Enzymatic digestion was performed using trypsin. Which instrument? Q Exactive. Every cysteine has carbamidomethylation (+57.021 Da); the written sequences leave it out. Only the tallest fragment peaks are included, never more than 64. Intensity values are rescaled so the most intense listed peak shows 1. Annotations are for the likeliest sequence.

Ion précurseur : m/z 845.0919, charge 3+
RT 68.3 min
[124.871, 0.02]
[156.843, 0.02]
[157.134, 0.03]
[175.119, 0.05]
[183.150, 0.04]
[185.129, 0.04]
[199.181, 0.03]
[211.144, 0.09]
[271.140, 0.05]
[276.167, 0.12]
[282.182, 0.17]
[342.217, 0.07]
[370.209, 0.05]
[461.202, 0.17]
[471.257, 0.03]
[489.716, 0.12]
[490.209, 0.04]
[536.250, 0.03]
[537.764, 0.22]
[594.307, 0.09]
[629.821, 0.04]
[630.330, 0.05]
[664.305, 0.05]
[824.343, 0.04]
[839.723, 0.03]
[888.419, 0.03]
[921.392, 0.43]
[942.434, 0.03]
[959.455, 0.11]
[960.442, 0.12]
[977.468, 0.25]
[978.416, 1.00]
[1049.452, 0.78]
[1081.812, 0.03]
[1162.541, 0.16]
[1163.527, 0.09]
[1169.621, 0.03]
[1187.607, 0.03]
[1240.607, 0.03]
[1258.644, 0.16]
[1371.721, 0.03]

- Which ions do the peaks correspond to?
  157.134 -> internal-LA-CO, 175.119 -> y1, 183.150 -> internal-PL-CO, 185.129 -> internal-LA, 211.144 -> internal-PL, 271.140 -> b3, 276.167 -> y2, 282.182 -> internal-APL, 342.217 -> a4, 370.209 -> b4, 461.202 -> y7^2+, 471.257 -> b5, 489.716 -> y8^2+, 536.250 -> y4, 664.305 -> y5, 824.343 -> y6, 888.419 -> b9-H2O, 921.392 -> y7, 959.455 -> b10-H2O, 960.442 -> b10-NH3, 977.468 -> b10, 978.416 -> y8, 1049.452 -> y9, 1162.541 -> y10, 1187.607 -> b12, 1258.644 -> b13, 1371.721 -> b14

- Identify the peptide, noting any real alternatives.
  VGNVTFSNSAPLALIAGPCQMETR, 0.99

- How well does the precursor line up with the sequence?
  Calc. m/z 845.0894, error +2.9 ppm.